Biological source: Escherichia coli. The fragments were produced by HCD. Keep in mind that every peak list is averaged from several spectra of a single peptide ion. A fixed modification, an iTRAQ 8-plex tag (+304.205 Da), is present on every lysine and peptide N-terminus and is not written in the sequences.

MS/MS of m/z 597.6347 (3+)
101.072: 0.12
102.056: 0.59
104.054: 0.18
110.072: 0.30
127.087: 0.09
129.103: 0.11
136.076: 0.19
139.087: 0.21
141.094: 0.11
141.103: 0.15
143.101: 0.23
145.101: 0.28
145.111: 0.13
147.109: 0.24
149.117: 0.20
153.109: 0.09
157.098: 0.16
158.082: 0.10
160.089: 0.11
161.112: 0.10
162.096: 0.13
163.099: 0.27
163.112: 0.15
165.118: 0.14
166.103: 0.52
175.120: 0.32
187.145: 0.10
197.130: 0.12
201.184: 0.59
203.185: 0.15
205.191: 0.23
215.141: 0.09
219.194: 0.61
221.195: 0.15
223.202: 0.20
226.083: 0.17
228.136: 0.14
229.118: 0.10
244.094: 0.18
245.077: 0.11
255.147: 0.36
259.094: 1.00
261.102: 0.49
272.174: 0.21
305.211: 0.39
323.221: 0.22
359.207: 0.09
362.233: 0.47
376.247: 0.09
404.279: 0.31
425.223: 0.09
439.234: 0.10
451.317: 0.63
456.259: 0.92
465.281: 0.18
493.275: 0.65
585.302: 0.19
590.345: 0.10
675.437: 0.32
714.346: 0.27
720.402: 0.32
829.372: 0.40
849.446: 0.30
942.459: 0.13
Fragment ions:
  456.26 y4
  493.28 b2
  102.06 immonium E
  362.23 b1
  829.37 y7
  305.21 whole tag
  255.15 y2-17
  175.12 y1
  720.40 b4
  849.45 b5
  714.35 y6
  272.17 y2
  585.30 y5
  465.28 a2
  104.05 immonium M
  942.46 y8
  439.23 y4-17
  359.21 y3
Candidate peptides:
  GMLNELDEEPSPR 99%
PTMs: only the fixed ones
Calculated mass: 1789.8823 Da
Protein: Poly(A) polymerase I (pcnB, P0ABF1)
Location: 436-448
Organism: Escherichia coli
Order not shown by the fragments: L3-N4